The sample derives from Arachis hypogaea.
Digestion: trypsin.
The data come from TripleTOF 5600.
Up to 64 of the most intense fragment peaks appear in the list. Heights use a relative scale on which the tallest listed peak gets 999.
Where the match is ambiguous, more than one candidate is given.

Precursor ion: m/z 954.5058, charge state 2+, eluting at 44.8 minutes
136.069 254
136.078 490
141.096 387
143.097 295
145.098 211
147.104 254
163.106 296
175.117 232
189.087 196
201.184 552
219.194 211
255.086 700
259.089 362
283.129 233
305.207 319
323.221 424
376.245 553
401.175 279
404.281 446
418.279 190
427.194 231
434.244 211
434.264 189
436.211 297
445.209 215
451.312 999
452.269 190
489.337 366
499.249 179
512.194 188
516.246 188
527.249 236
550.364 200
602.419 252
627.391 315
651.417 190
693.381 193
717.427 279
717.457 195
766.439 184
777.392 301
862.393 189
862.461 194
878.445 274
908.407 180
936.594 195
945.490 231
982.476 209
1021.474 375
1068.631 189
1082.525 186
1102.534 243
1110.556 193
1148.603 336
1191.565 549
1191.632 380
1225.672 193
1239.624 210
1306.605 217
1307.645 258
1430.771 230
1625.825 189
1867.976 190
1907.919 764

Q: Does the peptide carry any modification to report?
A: Yep: an iTRAQ 8-plex tag on the N-terminus, deamidation on N4 and deamidation on N11.

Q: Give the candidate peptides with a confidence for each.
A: [iTRAQ8plex]-ALIN[Deamidated]GLEDILN[Deamidated]SSSR (firm, 99%)

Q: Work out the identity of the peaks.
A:
376.245  b(1)
1191.565  y(11)
1021.474  y(9)
489.337  b(2)
777.392  y(7)
436.211  y(4)
602.419  b(3)
175.117  y(1)
945.490  precursor-H2O++
1306.605  y(12)
717.457  b(4)

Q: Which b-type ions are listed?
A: b1, b2, b3 and b4.

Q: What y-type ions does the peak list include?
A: y1, y4, y7, y9, y11 and y12.

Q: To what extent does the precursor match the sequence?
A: The error is -9.6 ppm, given a calculated m/z of 954.5150.